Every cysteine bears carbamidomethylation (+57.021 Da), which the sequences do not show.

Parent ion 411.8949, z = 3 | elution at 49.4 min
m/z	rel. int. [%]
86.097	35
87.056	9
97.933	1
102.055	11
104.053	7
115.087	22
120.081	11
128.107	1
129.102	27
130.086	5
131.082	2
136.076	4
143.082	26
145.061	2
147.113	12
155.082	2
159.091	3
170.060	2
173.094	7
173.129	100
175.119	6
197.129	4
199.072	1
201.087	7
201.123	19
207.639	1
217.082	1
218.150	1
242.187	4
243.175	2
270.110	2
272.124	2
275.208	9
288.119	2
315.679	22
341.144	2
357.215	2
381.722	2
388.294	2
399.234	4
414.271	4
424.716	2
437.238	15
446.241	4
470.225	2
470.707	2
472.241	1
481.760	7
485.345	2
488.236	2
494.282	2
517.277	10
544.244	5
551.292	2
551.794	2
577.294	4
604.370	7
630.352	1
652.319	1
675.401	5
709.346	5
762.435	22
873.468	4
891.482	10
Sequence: SLAAESASELKK
Certainty: almost certain, 99%
Other candidates: none
Chemical formula: C52H92N14O20
Calculated mass: 1232.6612 Da
Mass error: +1.3 ppm
Matched intensity: 76%
Bond coverage: 9 of 11
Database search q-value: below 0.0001
Protein match: C-factor (NEMVEDRAFT_v1g229325, A7S3T2)
Explained peaks: 173.13 (a2), 86.10 (L/I immonium), 129.10 (y1-H2O), 143.08 (AA internal), 115.09 (AA-CO internal), 762.44 (y7), 201.12 (b2), 437.24 (y8-H2O++), 147.11 (y1), 102.06 (E immonium), 517.28 (y10++), 891.48 (y8), 275.21 (y2), 481.76 (y9++), 604.37 (y5), 173.09 (AE-CO internal), 201.09 (AE internal), 675.40 (y6), 130.09 (y1-NH3), 873.47 (y8-H2O), 446.24 (y8++), 242.19 (LK internal), 381.72 (y7++), 270.11 (AES-H2O internal), 288.12 (AES internal), 272.12 (AAE internal), 388.29 (y3), 472.24 (b5), 199.07 (ES-H2O internal), 217.08 (ES internal)

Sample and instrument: Taxonomy: Nematostella vectensis. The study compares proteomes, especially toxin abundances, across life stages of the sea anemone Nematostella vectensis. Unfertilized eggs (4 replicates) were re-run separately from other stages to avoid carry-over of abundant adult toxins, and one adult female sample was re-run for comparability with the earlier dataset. For digestion, trypsin was used. Spectra from Q Exactive, fragmentation method HCD.